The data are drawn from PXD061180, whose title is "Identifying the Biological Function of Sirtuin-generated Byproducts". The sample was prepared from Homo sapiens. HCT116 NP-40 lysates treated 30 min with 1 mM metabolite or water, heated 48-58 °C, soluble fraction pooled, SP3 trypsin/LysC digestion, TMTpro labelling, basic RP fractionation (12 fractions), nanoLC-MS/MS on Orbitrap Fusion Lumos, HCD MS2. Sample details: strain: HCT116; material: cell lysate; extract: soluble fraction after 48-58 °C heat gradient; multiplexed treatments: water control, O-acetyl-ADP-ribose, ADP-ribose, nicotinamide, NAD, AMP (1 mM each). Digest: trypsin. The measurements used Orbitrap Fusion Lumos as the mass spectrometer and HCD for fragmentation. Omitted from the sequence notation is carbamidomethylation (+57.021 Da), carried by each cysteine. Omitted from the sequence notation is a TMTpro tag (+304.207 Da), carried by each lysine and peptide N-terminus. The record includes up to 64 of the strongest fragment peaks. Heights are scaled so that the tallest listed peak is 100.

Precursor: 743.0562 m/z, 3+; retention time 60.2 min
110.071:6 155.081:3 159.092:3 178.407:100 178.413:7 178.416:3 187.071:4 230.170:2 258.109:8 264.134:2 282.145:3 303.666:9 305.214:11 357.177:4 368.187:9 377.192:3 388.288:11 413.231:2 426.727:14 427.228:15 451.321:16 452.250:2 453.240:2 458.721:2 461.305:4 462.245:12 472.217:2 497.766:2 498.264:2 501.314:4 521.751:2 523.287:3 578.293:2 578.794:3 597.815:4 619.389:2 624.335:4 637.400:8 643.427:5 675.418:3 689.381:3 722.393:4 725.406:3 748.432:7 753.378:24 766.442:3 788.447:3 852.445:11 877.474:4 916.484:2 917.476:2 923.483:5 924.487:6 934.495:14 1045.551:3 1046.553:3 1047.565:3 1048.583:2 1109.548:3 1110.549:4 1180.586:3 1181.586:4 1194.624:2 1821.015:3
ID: M[Oxidation]ATEVAADALGE[Dehydrated]EWK
Conf.: 0.75
Also possible: M[Oxidation]ATEVAADALGEE[Dehydrated]WK, probability 0.10
Positional isomers that this scan does not fully resolve.
Neutral mass: 2226.147 Da
Fragment annotation (top candidate): 451.321 is y(1) +K | 637.400 is y(2) +W | 766.442 is y(3) +E | 877.474 is y(4) +E[Dehydrated] | 934.495 is y(5) +G | 452.250 is b(1) +M[Oxidation] | 523.287 is b(2) +A | 624.335 is b(3) +T | 753.378 is b(4) +E | 852.445 is b(5) +V | 923.483 is b(6) +A | 1109.548 is b(8) +AD | 1180.586 is b(9) +A | 619.389 is y(2)-H2O | 748.432 is y(3)-H2O | 916.484 is y(5)-H2O | 917.476 is y(5)-NH3 | 689.381 is b(4)-CH4SO | 788.447 is b(5)-CH4SO | 1045.551 is b(8)-CH4SO | 258.109 is int. AAD | 264.134 is int. LGE[Dehydrated]-H2O | 282.145 is int. LGE[Dehydrated] | 357.177 is int. VAAD | 159.092 is imm W | 305.214 is intact tag | 924.487 is b(6) isotope | 1046.553 is b(8)-CH4SO isotope | 1047.565 is b(8)-CH4SO 2nd isotope | 1110.549 is b(8) isotope | 1181.586 is b(9) isotope